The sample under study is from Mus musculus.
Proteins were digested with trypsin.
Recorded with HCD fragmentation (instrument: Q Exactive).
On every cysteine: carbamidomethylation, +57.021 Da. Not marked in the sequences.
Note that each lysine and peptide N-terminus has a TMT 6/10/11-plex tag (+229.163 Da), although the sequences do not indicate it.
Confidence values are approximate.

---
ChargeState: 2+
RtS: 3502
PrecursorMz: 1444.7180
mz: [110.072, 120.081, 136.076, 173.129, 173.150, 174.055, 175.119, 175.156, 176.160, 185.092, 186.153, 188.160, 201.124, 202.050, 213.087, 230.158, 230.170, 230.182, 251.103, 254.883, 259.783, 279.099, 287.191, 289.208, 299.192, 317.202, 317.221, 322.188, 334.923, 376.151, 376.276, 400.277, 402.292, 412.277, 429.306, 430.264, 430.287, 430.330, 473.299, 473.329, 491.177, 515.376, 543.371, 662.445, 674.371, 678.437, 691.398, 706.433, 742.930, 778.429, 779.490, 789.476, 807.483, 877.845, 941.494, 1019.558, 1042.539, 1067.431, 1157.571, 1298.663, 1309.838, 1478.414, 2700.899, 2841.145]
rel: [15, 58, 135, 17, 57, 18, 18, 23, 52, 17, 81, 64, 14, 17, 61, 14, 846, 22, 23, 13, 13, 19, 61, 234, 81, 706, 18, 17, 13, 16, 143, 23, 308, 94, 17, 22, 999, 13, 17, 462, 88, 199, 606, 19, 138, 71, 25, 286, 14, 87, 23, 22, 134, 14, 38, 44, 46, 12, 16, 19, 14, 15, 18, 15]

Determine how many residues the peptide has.
Peptide length = 20 residues.

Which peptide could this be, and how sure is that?
SLIYTPDYDSFSLDTYSW[+31.9898]PK
How sure: fairly confident

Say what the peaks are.
120.08 is immonium F, 136.08 is immonium Y, 173.13 is int(SL-CO), 185.09 is int(PD-CO), 201.12 is int(SL), 213.09 is int(PD), 230.17 is tag ion, 251.10 is int(YS), 279.10 is int(DY), 289.21 is a1, 317.20 is b1, 376.15 is int(PDY), 376.28 is y1, 402.29 is a2, 412.28 is b2-H2O, 430.29 is b2, 473.33 is y2, 491.18 is int(PDYD), 515.38 is a3, 543.37 is b3, 674.37 is y3-NH3, 678.44 is a4, 691.40 is y3, 706.43 is b4, 778.43 is y4, 779.49 is a5, 789.48 is b5-H2O, 807.48 is b5, 941.49 is y5, 1019.56 is b7, 1042.54 is y6, 1157.57 is y7

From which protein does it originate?
NADP-dependent malic enzyme, mitochondrial (Me3, Q8BMF3), residues 577 to 596.